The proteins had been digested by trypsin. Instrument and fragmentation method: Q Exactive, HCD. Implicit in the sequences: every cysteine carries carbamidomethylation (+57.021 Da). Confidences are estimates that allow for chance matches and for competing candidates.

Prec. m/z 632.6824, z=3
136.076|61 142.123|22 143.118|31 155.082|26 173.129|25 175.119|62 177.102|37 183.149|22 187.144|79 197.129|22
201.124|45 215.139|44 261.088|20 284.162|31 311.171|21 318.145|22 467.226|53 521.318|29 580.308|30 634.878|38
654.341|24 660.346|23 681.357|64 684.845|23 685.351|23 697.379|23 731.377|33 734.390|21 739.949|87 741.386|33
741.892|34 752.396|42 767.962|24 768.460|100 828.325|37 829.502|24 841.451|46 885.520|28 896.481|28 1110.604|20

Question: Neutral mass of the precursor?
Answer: 1895.025 Da, the result of (m/z minus 1.00728) times 3.

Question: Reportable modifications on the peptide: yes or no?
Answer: The answer is no.

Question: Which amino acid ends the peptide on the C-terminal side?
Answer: The residue is arginine (R).

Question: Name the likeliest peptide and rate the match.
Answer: LTSLLEETLNKFNFAR (99%)

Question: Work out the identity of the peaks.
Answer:
m/z 175.119: y1
m/z 654.341: y5
m/z 896.481: y7
m/z 1110.604: y9
m/z 684.845: y11^2+
m/z 741.386: y12^2+
m/z 841.451: y14^2+
m/z 215.139: b2
m/z 752.396: b13^2+
m/z 197.129: b2-H2O
m/z 284.162: b3-H2O
m/z 187.144: a2
m/z 685.351: y11^2+ isotope
m/z 741.892: y12^2+ isotope

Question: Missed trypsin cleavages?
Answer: Missed after K11; count 1.

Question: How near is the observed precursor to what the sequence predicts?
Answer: Computed m/z 632.6790, giving +5.3 ppm error.

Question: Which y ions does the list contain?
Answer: y1, y5, y7, y9, y11, y12 and y14.

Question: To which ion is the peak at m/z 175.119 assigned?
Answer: At m/z 175.119 the ion is y1, which denotes the last residue (R), charge 1+.